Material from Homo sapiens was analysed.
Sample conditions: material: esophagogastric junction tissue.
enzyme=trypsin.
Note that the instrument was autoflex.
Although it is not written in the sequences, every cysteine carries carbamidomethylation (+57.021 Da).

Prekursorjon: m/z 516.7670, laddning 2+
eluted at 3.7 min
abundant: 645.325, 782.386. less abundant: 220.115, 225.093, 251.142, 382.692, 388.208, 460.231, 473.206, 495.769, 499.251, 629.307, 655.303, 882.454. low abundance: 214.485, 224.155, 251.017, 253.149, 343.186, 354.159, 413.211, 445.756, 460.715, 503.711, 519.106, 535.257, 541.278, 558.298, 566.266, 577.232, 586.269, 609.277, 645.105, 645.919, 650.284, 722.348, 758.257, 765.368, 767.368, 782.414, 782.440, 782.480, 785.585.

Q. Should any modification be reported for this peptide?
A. Negative.

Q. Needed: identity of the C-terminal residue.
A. Arginine, R.

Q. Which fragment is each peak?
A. [(558.298, "y5"), (645.325, "y6"), (782.386, "y7"), (460.231, "y8++"), (388.208, "b3"), (413.211, "y4-NH3"), (541.278, "y5-NH3"), (765.368, "y7-NH3"), (382.692, "y7-H2O++"), (586.269, "b5-NH3")]

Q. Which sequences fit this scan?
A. LHHSQSPAR
Confidence: firm, 99%

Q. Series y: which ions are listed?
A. y5, y6, y7 and y8.

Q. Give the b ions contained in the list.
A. b3.

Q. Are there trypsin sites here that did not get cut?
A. None.

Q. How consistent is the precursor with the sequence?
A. Error -6.4 ppm vs. calculated m/z 516.7703.